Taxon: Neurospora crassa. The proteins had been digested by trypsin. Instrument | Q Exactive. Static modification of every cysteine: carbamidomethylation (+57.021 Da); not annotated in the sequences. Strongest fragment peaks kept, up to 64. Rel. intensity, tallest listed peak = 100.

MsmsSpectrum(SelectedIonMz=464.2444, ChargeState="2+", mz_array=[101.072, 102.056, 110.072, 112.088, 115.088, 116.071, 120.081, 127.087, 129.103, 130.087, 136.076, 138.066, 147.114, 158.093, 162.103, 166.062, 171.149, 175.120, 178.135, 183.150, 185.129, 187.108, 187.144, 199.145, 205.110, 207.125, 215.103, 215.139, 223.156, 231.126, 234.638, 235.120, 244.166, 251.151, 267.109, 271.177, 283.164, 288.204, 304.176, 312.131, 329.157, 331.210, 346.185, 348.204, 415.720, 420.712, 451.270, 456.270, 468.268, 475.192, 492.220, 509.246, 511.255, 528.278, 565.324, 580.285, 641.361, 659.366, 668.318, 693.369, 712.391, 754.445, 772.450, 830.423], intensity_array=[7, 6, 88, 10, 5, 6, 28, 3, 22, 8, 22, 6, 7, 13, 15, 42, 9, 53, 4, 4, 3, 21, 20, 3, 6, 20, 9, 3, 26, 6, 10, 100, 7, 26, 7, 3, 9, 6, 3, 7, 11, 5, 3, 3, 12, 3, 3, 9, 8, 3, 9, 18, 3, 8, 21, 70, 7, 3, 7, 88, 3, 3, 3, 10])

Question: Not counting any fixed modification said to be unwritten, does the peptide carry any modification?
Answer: No, none.

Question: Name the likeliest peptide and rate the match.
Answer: PHLAYGNR (confidence 99%)

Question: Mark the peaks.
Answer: 110.072: imm(H); 112.088: imm(R-NH3); 136.076: imm(Y); 158.093: y1-NH3; 175.120: y1; 185.129: int. LA; 207.125: a2; 223.156: int. HL-CO; 235.120: b2; 251.151: int. HL; 329.157: y3-NH3; 346.185: y3; 348.204: b3; 415.720: y7(2+); 492.220: y4-NH3; 509.246: y4; 580.285: y5; 693.369: y6; 830.423: y7

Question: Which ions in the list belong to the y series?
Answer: y1, y3, y4, y5, y6 and y7.